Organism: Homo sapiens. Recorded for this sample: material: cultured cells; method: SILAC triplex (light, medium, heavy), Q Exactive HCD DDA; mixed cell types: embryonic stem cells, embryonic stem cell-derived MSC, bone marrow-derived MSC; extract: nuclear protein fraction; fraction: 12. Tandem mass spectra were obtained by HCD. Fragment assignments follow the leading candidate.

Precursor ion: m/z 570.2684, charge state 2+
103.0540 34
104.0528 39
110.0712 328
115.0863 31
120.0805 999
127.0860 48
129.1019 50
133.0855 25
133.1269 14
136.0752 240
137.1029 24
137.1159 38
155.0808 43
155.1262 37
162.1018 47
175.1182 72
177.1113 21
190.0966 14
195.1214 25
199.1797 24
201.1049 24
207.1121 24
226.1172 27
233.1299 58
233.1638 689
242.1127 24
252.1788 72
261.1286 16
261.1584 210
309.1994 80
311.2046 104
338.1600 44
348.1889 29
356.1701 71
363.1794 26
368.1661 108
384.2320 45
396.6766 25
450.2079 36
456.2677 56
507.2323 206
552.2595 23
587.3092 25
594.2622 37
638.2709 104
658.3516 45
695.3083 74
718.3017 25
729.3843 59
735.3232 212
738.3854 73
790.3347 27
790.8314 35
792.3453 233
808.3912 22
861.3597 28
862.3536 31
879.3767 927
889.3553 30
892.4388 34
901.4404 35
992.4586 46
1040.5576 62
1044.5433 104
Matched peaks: imm F (120.0805); y9 (879.3767); a2 (233.1638); y8 (792.3453); y7 (735.3232); b2 (261.1584); y5 (507.2323); y7(2+) (368.1661); y6 (638.2709); y1 (175.1182); internal GP-CO (127.0860); y10 (992.4586); internal GP (155.0808); imm M (104.0528); y4 (450.2079); y9-NH3 (862.3536); b3 (348.1889); y9-H2O (861.3597); y3 (363.1794); y7-NH3 (718.3017); y8(2+) (396.6766); internal SGP (242.1127)
Top hit: FLSGPMGSGMR
Chance of being right: 0.99
Modifications: none
Elemental formula: C48H78N14O14S2
Calculated monoisotopic mass: 1138.5263 Da
Precursor error: -3.6 ppm
Protein: Myelin expression factor 2 (MYEF2, Q9P2K5)
Observed mass: 1138.522 Da